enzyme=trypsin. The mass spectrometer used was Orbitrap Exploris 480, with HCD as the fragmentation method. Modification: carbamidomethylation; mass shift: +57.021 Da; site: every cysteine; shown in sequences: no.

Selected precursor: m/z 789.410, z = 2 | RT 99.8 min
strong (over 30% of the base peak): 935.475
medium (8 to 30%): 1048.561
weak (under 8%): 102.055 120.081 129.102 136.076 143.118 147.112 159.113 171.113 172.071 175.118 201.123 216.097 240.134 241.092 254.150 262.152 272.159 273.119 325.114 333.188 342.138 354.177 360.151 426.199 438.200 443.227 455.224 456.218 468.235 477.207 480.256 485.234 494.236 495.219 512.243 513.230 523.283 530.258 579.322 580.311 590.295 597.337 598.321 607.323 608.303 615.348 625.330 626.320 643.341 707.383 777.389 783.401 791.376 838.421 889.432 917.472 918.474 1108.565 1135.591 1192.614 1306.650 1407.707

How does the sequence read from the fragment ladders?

The uncharged mass of the precursor at m/z 789.410 (2+) is 1576.805 Da.

The y series is read from the C-terminus and starts from water plus a proton (19.018):
y1 175.118: +156.100 = R
y2 262.152: +87.034 = S
y3 333.188: +71.036 = A
y4 480.256: +147.068 = F
y5 579.322: +99.066 = V
y? 707.383: +128.061 = a gap that could be Q, or A + G
y? 838.421: +131.038 = M
y? 935.475: +97.054 = P
y? 1048.561: +113.086 = L/I
y? 1135.591: +87.030 = S
y? 1192.614: +57.023 = G
y? 1306.650: +114.036 = N
y? 1407.707: +101.057 = T
Gap from the last y ion to MH+: 170.11 = a gap that could be A + V, or G + L/I

Starting from a proton (1.007), the b series reads from the N-terminus:
b2 171.113: +170.106 = a gap that could be A + V, or G + L/I
b3 272.159: +101.046 = T
b5 443.227: +171.068 = a gap that could be G + N
b6 530.258: +87.031 = S
b7 643.341: +113.083 = L/I

Result: {170.106}TNGSLPM{128.061}VFASR, incomplete where a mass is shown. Any L could be I.

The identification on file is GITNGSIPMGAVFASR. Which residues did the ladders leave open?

GI accounts for the 170.106 gap (calc. 170.106).
GA accounts for the 128.061 gap (calc. 128.059).
Total: 1576.803 Da calculated, 1576.805 Da from the precursor.

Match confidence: very strong
Marked peaks:
m/z 120.081: F immonium
m/z 143.118: a2+
m/z 171.113: b2+
m/z 172.071: int. NG
m/z 175.118: y1+
m/z 201.123: int. SI
m/z 216.097: int. TN
m/z 254.150: b3-H2O+
m/z 262.152: y2+
m/z 272.159: b3+
m/z 273.119: int. TNG
m/z 333.188: y3+
m/z 360.151: int. TNGS
m/z 426.199: b5-NH3+
m/z 443.227: b5+
m/z 468.235: y9++
m/z 480.256: y4+
m/z 512.243: b6-H2O+
m/z 513.230: b6-NH3+
m/z 530.258: b6+
m/z 579.322: y5+
m/z 615.348: a7+
m/z 625.330: b7-H2O+
m/z 626.320: b7-NH3+
m/z 643.341: b7+
m/z 707.383: y7+
m/z 838.421: y8+
m/z 917.472: y9-H2O+
m/z 935.475: y9+
m/z 1048.561: y10+
m/z 1135.591: y11+
m/z 1192.614: y12+
m/z 1306.650: y13+
m/z 1407.707: y14+